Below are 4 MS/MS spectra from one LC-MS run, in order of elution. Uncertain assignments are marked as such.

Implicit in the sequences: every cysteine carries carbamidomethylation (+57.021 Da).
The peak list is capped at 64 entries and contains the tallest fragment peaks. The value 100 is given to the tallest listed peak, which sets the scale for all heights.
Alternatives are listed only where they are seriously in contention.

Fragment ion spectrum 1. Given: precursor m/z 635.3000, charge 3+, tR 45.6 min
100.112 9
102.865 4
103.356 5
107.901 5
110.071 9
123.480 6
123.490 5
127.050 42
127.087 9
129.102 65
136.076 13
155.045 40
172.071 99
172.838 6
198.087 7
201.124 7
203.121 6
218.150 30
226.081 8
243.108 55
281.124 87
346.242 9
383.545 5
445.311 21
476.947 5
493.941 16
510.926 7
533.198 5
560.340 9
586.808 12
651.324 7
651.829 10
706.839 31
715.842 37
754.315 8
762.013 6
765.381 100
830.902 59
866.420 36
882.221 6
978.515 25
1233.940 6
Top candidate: GNAMVEEGHFAAEDVKAK isolated at M+1 (confidence 90%)
Cleavages seen: 11 of 17
From protein: Spectrin alpha chain, non-erythrocytic 1 (SPTAN1, Q13813)
Position in protein: 847-864
Taxon: Homo sapiens
Ion assignments: y2 +AK = 218.15, y3 +K = 346.24, y4 +V = 445.31, y5 +D = 560.34, y9 = 978.52, y11^2 +GH = 586.81, y12^2 +E = 651.32, y13^2 +E = 715.84, y14^2 +V = 765.38, y15^2 +M = 830.90, y16^2 +A = 866.42, b2 +GN = 172.07, b3 +A = 243.11, y1-H2O = 129.10, y2-NH3 = 201.12, y13-H2O^2 = 706.84, b2-NH3 = 155.05, b3-NH3 = 226.08, H immonium = 110.07, y12^2 13C = 651.83

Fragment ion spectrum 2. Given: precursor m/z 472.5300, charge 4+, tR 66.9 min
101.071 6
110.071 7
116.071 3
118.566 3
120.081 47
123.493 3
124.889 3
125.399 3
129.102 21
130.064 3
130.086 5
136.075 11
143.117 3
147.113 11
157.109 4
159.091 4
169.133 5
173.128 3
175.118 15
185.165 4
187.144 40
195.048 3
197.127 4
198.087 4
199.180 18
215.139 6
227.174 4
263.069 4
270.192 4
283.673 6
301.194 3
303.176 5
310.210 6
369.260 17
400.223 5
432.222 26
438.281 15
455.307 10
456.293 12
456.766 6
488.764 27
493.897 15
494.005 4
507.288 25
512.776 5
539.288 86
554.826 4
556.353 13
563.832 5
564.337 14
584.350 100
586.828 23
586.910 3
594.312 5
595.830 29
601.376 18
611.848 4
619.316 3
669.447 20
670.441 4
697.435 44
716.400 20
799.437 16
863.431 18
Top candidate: RIVSQLLTLM(ox)DGLKQR (confidence 90%)
Mass error: +7.3 ppm
Cleavages seen: 12 of 15
From protein: Transitional endoplasmic reticulum ATPase (VCP, P55072)
Position in protein: 323-338
Taxon: Homo sapiens
Ion assignments: y1 +R = 175.12, y2 +Q = 303.18, y5 +GLK = 601.38, y5^2 = 301.19, y6 +D = 716.40, y7 +M(ox) = 863.43, y7^2 = 432.22, y8^2 +L = 488.76, y9^2 +T = 539.29, y10^2 +L = 595.83, b2 +RI = 270.19, b3 +V = 369.26, b4 +S = 456.29, b5 +Q = 584.35, b6 +L = 697.44, y1-H2O = 157.11, y7-CH4SO = 799.44, y7-CH4SO^2 = 400.22, y8-CH4SO^2 = 456.77, y9-CH4SO^2 = 507.29, y10-CH4SO^2 = 563.83, y10-H2O^2 = 586.83, b4-H2O = 438.28, b5-H2O^2 = 283.67, a5 = 556.35, LT-CO internal = 187.14, LT-H2O internal = 197.13, LL-CO internal = 199.18, LT internal = 215.14, LL internal = 227.17, M(ox)D internal = 263.07, Q immonium = 101.07

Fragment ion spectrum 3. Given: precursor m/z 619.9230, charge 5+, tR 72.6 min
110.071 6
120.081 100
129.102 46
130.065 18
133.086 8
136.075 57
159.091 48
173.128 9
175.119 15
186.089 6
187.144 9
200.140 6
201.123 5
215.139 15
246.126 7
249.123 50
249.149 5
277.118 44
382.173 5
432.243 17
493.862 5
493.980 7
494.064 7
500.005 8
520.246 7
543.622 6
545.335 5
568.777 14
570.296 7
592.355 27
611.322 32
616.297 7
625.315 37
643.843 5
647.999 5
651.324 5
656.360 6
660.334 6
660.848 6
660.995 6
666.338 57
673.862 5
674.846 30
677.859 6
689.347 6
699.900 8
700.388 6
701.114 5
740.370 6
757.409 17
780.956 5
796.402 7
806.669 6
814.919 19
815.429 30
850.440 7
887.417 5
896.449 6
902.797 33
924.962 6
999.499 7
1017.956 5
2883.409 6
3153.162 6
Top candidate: FEISAIRDLTTGYDDSQPDKKAVLPTSK (confidence 90%)
Mass error: -1.2 ppm
Cleavages seen: 10 of 27
From protein: Phosphopentomutase (PGM2, Q96G03)
Position in protein: 513-540
Taxon: Homo sapiens
Ion assignments: y4 = 432.24, y5 +L = 545.34, y11^2 = 592.36, y13^2 +SQ = 699.90, y14^2 +D = 757.41, y15^2 +D = 814.92, y15^3 = 543.62, y16^2 +Y = 896.45, y17^2 +G = 924.96, y25^3 = 902.80, b2 +FE = 277.12, y1-H2O = 129.10, y3-H2O^2 = 159.09, b12-H2O^2 = 643.84, a2 = 249.12, IS-CO internal = 173.13, LT-CO internal = 187.14, KA internal = 200.14, IS internal = 201.12, LT internal = 215.14, F immonium = 120.08, Y immonium = 136.08

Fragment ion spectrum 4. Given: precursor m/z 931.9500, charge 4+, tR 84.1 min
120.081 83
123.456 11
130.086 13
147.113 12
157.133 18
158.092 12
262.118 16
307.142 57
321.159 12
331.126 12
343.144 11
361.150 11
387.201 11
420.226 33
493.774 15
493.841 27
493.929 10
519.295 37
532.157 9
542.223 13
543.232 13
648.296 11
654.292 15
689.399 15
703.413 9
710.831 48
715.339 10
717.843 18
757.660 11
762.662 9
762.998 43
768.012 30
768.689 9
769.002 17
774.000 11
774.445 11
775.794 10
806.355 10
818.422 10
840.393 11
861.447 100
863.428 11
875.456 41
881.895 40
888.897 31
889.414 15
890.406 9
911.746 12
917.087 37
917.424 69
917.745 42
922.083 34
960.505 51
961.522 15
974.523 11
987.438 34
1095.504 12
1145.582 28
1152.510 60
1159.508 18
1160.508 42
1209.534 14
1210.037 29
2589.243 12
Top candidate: ALENDPDCRHVIPMNPNTDDLFKAVGDGIVLCK isolated at M+1 (confidence 50%); or ALENDPDCRHVIPMNPN(deam)TDDLFKAVGDGIVLCK (confidence 30%); or ALENDPDCRHVIPM(ox)NPNTNDLFNAVGDGIVLCK (confidence 5%)
Ion assignments for the first candidate: y1 +K = 147.11, y2 +C = 307.14, y3 +L = 420.23, y4 +V = 519.30, y6 +GI = 689.40, y8 +GD = 861.45, y9 +V = 960.51, b5 = 543.23, b11^2 = 654.29, b12^2 +I = 710.83, b15^2 +PMN = 881.90, b17^2 +PN = 987.44, b19^2 +TD = 1095.50, b20^3 +D = 769.00, b21^2 +L = 1209.53, b24^3 +FKA = 922.08, y1-NH3 = 130.09, a2 = 157.13, NTD internal = 331.13, PMN internal = 343.14, F immonium = 120.08, b21^2 13C = 1210.04

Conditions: Sample from Homo sapiens. Secretome and extracellular vesicle proteins from AML blast cultures were analysed by LC-MS/MS on a Q Exactive. Sample details: clinical group: acute myeloid leukemia; method: Q Exactive LC-MS/MS. Protein cleavage by trypsin. The fragmentation method was HCD.